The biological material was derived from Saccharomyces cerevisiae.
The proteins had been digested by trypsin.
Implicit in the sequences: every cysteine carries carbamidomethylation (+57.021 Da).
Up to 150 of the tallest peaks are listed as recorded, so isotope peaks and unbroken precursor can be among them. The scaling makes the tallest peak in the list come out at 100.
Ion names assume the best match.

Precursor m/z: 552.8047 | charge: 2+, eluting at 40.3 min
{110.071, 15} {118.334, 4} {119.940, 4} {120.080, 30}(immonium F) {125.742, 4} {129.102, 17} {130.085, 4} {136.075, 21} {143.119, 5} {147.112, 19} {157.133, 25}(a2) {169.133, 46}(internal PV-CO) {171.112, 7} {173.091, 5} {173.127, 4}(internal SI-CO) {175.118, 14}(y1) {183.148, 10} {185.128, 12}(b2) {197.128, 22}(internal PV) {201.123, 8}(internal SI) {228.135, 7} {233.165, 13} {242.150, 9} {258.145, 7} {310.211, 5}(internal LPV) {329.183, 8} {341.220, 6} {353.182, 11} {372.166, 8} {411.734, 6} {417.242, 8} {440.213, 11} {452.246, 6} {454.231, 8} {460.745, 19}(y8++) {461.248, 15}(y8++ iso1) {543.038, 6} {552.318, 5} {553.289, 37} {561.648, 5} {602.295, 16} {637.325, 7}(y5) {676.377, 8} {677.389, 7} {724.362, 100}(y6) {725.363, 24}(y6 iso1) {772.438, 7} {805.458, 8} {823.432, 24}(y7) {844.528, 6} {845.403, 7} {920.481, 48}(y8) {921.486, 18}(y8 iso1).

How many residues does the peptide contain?
10 amino acid residues.

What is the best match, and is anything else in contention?
1) ALPVSFDSIR [confident]

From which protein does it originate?
THO complex subunit HPR1 (HPR1, P17629), residues 21 to 30.

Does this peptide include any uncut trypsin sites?
None.

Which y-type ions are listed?
y1, y5, y6, y7 and y8.